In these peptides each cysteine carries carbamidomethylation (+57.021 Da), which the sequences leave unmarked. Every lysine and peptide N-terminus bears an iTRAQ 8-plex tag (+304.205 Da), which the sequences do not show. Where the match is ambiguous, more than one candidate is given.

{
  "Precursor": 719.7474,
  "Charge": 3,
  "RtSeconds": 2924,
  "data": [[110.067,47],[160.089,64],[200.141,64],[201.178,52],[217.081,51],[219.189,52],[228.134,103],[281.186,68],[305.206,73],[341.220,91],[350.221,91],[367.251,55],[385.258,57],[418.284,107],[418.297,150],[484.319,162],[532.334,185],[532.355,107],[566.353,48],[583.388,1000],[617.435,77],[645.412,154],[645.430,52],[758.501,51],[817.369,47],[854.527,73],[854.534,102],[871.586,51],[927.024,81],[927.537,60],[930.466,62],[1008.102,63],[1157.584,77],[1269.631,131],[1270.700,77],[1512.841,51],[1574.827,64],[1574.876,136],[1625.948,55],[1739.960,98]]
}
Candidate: INIILSETDRDPLRVV, probable
Elemental formula: C88[13C]7H165N26[15N]O29; Calculated mass: 2156.2472 Da; Precursor mass error: -12.4 ppm; Backbone bonds with an ion: 7 of 15; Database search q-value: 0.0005; Neutral mass: 2156.220 Da; Order not fixed by the main ion series: S6-D9, R10-D11, P12-V16
Ions assigned:
y5 583.388
y7 +RD 854.527
y13 1512.841
y14 +I 1625.948
y15 +N 1739.960
b1 +I 418.297
b2 +N 532.334
b3 +I 645.430
b4 +I 758.501
b5 +L 871.586
b11 1574.876
y11-NH3 1269.631
a3 617.435
int(NI-CO) 200.141
int(SE) 217.081
int(NI) 228.134
int(NII) 341.220

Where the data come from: The origin of the sample is Mus musculus. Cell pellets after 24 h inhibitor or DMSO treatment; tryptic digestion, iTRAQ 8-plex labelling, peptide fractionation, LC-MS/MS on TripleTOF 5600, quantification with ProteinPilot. The sample: material: cultured fibroblast cells; time: 24 h treatment; medium: DMEM with 10% fetal bovine serum; mixed in run: normal NIH-3T3 and Ras-transformed NIH-3T3 cells treated with vehicle (DMSO), geldanamycin, PU-H71 or pochoxime A. The proteins were cleaved with trypsin. Tandem mass spectra were obtained on TripleTOF 5600.